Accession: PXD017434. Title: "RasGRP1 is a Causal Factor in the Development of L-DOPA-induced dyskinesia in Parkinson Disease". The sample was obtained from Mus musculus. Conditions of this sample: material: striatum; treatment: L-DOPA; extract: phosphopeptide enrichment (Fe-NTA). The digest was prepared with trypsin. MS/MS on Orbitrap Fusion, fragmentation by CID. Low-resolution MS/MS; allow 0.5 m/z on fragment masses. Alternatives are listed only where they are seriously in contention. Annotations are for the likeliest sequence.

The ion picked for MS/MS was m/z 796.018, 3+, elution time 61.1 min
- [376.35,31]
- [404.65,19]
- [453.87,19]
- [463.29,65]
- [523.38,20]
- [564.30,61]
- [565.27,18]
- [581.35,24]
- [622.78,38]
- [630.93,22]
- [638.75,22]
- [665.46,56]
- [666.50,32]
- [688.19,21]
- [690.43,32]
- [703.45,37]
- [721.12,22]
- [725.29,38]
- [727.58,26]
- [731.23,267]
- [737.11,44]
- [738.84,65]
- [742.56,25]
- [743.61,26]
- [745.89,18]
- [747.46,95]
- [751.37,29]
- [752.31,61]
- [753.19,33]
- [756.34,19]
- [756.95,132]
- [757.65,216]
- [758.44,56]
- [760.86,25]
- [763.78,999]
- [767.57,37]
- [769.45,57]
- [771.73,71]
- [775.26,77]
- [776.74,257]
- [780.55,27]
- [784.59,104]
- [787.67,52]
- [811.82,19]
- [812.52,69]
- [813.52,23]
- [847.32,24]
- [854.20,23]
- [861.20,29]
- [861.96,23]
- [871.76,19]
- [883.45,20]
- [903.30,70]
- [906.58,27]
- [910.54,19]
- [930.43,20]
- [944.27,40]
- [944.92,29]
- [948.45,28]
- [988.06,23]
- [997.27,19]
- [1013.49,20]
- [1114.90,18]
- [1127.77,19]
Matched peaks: 376.35: y1, 463.29: y2, 665.46: y4, 752.31: b10^2+, 581.35: b8-H3PO4^2+, 638.75: b9-H3PO4^2+, 703.45: b10-H3PO4^2+, 738.84: b11-H3PO4^2+, 763.78: precursor-H3PO4^3+, 666.50: y4 iso1
Peptide call: [TMT6plex]-RTHS[Phospho]DAS[Phospho]DDEAFTTSK[TMT6plex]
P(correct): 0.60
Not ruled out: [TMT6plex]-RT[Phospho]HSDAS[Phospho]DDEAFTTSK[TMT6plex] (confidence 0.35)
Protein match: Rho GTPase-activating protein 5 (Arhgap5, P97393) | Residues: 1171-1186 | Species: Mus musculus | Observed mass: 2385.032 Da